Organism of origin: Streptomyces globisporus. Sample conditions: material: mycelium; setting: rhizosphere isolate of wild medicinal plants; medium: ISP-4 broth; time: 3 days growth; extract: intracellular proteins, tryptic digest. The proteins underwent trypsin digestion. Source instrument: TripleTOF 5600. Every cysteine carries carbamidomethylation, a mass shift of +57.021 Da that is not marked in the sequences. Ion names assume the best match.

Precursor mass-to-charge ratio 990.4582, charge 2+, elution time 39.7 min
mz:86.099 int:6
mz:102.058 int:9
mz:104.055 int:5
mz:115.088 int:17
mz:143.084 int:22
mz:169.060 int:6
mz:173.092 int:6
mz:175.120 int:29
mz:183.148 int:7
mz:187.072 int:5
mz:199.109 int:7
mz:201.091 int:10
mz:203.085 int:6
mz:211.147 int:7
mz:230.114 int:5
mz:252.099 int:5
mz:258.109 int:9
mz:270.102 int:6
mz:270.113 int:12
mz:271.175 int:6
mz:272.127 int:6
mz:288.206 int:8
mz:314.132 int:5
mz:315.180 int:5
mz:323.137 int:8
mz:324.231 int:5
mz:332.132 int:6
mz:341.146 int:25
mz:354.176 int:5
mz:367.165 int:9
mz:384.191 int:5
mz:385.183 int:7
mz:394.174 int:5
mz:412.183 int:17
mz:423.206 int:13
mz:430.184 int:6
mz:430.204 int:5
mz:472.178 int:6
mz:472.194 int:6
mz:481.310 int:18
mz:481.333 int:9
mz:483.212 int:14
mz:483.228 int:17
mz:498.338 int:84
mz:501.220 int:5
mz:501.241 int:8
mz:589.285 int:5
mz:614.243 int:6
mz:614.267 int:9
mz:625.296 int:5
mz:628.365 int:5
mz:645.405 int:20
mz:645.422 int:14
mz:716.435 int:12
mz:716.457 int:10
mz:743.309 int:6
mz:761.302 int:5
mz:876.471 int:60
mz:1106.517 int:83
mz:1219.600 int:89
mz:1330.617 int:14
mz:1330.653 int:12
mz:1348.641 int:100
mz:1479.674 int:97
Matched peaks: 175.12 is y1, 288.21 is y2, 498.34 is y4, 645.41 is y5, 716.44 is y6, 876.47 is y7, 1106.52 is y9, 1219.60 is y10, 1348.64 is y11, 1479.67 is y12, 143.08 is b2, 272.13 is b3, 430.18 is b5, 501.22 is b6, 761.30 is b8, 271.18 is y2-NH3, 481.31 is y4-NH3, 1330.65 is y11-H2O, 412.18 is b5-H2O, 483.21 is b6-H2O, 614.27 is b7-H2O, 743.31 is b8-H2O, 115.09 is a2, 169.06 is internal EG-H2O, 173.09 is internal TA, 187.07 is internal EG, 203.09 is internal AM, 230.11 is internal GTA, 258.11 is internal AEG, 86.10 is Imm-L/I, 104.06 is Imm-M
Sequence: AAEGTAMELDDCAFPLLR, 99%
PTMs: only the fixed ones
Mass error: -5.6 ppm
Matched intensity: 74%
Backbone bonds with an ion: 13 of 17
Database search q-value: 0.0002
Protein match: Malate dehydrogenase (mdh, A0ABM9GRL2)
Location: 50-67
Species: Streptomyces globisporus
Residues the ladder does not order: G4-T5, P15-L16